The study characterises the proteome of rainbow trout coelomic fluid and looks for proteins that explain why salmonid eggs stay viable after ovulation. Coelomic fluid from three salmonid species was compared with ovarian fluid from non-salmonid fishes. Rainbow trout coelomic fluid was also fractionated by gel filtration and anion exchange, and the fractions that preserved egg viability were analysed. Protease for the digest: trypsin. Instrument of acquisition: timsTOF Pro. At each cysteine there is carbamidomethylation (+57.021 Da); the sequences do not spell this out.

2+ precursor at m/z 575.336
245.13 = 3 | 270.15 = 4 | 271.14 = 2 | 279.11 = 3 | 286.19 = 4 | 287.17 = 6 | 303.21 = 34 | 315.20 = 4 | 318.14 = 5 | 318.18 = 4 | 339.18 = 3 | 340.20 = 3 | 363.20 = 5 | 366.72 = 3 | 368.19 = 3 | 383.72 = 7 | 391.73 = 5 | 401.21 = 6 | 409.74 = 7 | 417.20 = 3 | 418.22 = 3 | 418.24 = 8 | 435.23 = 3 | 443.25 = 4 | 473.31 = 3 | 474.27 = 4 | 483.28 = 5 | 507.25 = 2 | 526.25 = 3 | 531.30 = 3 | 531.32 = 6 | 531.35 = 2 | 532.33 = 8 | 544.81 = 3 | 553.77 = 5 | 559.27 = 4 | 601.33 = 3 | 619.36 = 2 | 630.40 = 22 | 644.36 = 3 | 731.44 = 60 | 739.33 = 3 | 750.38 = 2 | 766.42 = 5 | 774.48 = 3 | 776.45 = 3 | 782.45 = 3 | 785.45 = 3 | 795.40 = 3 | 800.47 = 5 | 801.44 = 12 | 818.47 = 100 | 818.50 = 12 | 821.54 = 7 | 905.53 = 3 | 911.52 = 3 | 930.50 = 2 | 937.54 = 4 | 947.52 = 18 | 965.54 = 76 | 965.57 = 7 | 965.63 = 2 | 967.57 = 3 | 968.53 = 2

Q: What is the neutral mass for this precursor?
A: A neutral mass of 1148.657 Da follows from (m/z − 1.00728) × 2.

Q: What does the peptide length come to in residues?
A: Its length is 10 residues.

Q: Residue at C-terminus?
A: R, that is, arginine.

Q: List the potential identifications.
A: AIFSTVLDKR, 99%

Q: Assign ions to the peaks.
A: {"286.19": "y2-17", "303.21": "y2", "401.21": "b4-18", "409.74": "y7(2+)", "418.24": "y3", "435.23": "int. FSTV", "474.27": "y8-18(2+)", "483.28": "y8(2+)", "531.30": "y9-17(2+)", "531.32": "y4", "601.33": "b6-18", "619.36": "b6", "630.40": "y5", "731.44": "y6", "800.47": "y7-18", "801.44": "y7-17", "818.47": "y7", "947.52": "y8-18", "965.54": "y8"}

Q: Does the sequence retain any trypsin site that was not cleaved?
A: missed=1; after K9.

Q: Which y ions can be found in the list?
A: y2, y3, y4, y5, y6, y7 and y8.